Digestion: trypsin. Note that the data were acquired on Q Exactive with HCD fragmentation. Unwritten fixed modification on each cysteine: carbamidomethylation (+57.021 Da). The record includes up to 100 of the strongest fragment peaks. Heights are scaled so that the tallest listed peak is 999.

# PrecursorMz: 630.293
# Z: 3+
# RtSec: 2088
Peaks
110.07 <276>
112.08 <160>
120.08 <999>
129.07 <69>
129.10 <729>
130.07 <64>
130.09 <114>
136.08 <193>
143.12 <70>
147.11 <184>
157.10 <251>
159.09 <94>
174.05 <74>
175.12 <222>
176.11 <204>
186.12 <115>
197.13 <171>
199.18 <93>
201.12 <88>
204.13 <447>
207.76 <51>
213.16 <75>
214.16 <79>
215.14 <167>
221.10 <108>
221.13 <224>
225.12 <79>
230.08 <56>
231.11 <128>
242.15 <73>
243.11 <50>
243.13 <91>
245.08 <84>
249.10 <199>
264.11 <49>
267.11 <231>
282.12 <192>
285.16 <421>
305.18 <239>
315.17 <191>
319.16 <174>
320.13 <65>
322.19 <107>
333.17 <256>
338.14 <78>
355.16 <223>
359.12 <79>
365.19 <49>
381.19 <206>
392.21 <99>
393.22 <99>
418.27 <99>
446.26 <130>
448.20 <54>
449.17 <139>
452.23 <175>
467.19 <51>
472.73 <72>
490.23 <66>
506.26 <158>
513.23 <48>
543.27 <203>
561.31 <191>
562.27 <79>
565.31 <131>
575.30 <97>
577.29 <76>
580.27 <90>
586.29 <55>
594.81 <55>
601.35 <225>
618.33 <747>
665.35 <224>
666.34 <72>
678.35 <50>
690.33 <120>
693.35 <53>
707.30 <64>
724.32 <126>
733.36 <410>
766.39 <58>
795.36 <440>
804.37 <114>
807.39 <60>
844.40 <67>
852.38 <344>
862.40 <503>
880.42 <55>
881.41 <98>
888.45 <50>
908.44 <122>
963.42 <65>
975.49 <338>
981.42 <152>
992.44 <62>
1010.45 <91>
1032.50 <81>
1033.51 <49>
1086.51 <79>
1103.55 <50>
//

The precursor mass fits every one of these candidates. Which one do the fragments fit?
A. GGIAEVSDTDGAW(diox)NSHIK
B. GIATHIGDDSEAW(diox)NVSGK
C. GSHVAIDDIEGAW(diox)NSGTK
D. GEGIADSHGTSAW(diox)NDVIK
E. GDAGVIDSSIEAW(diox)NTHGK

C
Matched fragment ions of the b and y series: 2 for A, 4 for B, 13 for C, 1 for D and 2 for E.

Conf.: fairly confident
Assigned peaks:
m/z 110.07: immonium H
m/z 129.10: y1-H2O
m/z 130.09: y1-NH3
m/z 147.11: y1
m/z 159.09: immonium W
m/z 264.11: b3-H2O
m/z 282.12: b3
m/z 305.18: y3
m/z 381.19: b4
m/z 392.21: y4
m/z 452.23: b5
m/z 506.26: y5
m/z 565.31: b6
m/z 707.30: y6-NH3
m/z 724.32: y6
m/z 795.36: b8
m/z 852.38: y8
m/z 908.44: b9
m/z 963.42: y9-H2O
m/z 981.42: y9